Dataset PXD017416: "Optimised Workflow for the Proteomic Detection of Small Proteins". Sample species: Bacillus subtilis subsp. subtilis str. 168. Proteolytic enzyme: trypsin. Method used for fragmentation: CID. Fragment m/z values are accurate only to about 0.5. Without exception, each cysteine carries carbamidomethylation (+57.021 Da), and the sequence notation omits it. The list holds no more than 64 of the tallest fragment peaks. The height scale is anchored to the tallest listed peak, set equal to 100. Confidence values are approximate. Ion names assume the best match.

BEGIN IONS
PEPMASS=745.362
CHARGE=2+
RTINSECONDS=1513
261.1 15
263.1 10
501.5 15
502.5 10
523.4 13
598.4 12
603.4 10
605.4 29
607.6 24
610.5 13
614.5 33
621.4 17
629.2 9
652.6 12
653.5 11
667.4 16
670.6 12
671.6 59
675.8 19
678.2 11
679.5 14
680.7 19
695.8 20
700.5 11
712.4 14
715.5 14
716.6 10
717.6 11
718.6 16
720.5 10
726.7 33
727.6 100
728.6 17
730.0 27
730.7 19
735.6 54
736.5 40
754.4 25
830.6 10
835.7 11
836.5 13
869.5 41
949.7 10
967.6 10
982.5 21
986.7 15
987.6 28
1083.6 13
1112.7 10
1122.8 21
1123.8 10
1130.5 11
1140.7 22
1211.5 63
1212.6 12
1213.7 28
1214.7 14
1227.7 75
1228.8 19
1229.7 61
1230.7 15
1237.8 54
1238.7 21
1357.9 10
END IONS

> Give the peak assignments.
y12 at 1227.7, b12 at 1229.7, y8 at 869.5, y12^2 at 614.5, y7 at 754.4, y11 at 1140.7, y9 at 982.5, y12 iso1 at 1228.8, b6 at 621.4, y6 at 667.4, b12 iso1 at 1230.7, y2 at 261.1, b13^2 at 679.5, y5 at 610.5, y4 at 523.4, y10 at 1083.6, b11 at 1130.5, b13 at 1357.9, b11-H2O at 1112.7, b10 at 967.6, b2 at 263.1, b6-H2O at 603.4

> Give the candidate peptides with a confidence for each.
VYSGTLDSGSYVKN 99%

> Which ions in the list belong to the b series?
b2, b6, b10, b11, b12 and b13.

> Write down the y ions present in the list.
y2, y4, y5, y6, y7, y8, y9, y10, y11 and y12.